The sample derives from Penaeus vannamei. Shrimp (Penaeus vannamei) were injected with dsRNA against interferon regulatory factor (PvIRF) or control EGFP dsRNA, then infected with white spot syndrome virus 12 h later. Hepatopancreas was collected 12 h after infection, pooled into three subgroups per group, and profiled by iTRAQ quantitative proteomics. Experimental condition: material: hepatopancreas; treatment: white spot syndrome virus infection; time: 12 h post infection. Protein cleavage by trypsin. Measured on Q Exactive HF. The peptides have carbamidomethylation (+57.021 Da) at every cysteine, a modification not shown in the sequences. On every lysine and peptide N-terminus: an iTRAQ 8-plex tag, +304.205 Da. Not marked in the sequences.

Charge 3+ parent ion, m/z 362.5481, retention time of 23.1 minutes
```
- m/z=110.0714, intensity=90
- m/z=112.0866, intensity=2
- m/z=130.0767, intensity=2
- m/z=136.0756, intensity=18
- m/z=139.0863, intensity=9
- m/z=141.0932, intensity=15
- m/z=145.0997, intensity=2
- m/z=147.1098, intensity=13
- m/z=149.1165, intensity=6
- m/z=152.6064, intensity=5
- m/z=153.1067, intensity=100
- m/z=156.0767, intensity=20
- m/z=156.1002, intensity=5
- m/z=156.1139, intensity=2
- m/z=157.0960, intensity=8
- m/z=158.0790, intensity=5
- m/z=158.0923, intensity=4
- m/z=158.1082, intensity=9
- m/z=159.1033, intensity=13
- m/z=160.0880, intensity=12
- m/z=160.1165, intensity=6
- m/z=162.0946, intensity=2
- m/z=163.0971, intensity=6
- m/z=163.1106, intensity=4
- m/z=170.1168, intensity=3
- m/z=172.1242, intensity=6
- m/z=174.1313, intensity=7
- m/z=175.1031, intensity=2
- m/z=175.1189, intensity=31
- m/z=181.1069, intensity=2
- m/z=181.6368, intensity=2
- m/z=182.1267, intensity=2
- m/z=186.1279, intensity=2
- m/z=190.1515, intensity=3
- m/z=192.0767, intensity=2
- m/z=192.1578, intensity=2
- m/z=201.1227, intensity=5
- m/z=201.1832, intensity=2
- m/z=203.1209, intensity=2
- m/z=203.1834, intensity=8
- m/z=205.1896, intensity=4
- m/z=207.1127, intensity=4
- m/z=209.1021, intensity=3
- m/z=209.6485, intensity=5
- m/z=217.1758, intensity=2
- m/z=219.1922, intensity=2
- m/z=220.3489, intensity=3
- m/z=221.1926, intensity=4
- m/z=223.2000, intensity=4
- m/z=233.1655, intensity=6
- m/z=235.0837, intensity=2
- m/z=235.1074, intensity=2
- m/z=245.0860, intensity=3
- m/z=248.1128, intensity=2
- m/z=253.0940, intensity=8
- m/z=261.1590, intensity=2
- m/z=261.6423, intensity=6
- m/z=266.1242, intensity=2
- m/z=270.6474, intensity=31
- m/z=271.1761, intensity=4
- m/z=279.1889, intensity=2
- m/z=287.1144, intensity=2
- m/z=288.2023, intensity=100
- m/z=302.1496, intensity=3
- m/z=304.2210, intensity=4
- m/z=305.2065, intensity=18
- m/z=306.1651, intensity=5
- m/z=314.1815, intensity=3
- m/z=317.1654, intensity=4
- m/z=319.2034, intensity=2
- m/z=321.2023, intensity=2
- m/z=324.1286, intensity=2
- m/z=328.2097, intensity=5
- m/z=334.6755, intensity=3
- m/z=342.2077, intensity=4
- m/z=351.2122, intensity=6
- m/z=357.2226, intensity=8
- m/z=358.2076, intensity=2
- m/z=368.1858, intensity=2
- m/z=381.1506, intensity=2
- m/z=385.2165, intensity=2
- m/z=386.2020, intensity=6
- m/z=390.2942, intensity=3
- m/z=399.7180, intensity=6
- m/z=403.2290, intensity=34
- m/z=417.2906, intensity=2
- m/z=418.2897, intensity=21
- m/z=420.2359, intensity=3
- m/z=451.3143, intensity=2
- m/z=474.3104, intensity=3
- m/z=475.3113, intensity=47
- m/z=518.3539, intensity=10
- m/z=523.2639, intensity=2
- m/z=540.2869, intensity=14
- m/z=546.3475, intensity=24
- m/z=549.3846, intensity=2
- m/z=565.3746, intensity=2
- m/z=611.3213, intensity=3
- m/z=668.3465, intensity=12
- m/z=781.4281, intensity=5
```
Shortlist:
1. IGAEVHR [0.75]
Ion assignments:
110.0714  imm(H)
475.3113  b_2
175.1189  y_1
270.6474  y_4 2+
546.3475  b_3
418.2897  b_1
540.2869  y_4
668.3465  y_6
518.3539  a_3
261.6423  y_4-H2O 2+
306.1651  y_5 2+
158.0923  y_1-NH3
390.2942  a_1
334.6755  y_6 2+
611.3213  y_5
112.0866  imm(R-NH3)
523.2639  y_4-NH3